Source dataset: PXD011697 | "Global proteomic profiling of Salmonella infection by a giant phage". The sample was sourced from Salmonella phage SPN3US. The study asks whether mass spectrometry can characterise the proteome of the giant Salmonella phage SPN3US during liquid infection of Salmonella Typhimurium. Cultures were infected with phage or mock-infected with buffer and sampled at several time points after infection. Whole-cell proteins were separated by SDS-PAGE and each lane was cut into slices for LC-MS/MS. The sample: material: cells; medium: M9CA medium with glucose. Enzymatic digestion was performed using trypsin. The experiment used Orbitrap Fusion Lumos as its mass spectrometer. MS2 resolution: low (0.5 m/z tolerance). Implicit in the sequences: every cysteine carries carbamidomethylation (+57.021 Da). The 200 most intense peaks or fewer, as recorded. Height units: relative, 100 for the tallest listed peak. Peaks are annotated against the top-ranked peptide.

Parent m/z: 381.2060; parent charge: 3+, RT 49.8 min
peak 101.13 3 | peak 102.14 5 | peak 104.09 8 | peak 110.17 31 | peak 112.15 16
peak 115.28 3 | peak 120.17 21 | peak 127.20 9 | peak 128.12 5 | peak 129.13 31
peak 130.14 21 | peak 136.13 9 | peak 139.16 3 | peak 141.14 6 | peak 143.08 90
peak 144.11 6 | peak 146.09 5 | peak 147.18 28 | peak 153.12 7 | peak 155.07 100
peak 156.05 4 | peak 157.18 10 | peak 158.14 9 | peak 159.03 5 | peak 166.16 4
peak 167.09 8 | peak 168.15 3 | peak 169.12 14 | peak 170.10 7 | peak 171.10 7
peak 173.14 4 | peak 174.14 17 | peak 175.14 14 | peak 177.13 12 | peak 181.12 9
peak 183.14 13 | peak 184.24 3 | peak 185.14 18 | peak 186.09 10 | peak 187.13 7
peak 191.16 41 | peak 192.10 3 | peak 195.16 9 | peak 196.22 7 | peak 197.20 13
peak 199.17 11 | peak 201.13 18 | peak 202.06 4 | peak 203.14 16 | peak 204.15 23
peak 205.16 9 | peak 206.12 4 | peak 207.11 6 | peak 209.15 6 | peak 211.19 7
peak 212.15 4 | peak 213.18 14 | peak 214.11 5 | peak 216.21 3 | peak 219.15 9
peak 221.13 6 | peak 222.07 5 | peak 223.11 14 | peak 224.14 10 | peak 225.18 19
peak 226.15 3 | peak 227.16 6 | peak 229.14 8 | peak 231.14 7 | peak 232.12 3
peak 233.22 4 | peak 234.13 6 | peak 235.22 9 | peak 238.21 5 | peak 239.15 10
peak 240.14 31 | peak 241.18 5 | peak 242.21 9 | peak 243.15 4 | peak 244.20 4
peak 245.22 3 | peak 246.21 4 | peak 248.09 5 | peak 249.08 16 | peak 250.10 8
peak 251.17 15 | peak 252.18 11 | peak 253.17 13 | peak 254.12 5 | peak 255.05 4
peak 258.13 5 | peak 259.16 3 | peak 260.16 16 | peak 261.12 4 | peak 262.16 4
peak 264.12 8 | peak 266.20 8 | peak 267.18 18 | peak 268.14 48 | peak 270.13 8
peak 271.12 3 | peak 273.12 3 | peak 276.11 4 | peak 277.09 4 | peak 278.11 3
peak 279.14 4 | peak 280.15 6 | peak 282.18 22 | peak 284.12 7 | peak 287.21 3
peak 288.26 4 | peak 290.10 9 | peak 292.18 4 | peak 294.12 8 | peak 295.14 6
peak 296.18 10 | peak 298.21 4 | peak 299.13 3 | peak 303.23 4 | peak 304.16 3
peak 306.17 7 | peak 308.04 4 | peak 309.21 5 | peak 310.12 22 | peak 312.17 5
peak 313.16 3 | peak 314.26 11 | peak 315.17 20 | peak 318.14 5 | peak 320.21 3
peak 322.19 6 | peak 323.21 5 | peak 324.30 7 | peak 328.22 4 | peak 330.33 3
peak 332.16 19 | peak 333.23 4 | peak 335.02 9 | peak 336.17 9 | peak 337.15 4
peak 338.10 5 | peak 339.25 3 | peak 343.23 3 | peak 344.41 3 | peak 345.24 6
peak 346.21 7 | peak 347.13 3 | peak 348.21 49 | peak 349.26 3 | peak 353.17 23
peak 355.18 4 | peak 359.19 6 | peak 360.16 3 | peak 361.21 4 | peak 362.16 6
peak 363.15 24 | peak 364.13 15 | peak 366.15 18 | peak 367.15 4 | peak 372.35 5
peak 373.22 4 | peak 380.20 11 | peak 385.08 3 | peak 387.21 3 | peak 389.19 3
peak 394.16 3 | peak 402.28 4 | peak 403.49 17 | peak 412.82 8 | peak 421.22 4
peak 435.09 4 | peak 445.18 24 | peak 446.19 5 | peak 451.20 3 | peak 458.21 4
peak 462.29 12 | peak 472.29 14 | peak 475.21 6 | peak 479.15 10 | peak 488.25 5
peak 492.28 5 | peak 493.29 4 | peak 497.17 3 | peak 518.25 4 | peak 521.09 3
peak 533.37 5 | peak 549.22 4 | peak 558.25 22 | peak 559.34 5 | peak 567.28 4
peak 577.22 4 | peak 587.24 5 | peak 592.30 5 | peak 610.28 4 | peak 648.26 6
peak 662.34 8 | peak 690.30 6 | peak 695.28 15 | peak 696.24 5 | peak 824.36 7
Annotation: y1 +K (147.18), y2 +G (204.15), y3 +Q (332.16), y4 +I (445.18), y5 +L (558.25), y6 +H (695.28), y6++ (348.21), y7++ +E (412.82), y8++ +V (462.29), b2 +SM (219.15), b3 +V (318.14), y1-H2O (129.13), a2 (191.16), a3 (290.10), imm H (110.17), y4 iso1 (446.19), y5 iso1 (559.34), y6 iso1 (696.24)
Putative IDs:
1. SMVEHLIQGK, 99%
Elemental formula: C49H84N14O15S
Share of listed intensity explained: 18%
Cleavages seen: 8 of 9
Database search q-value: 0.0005
Residues whose order the peaks leave open: S1-M2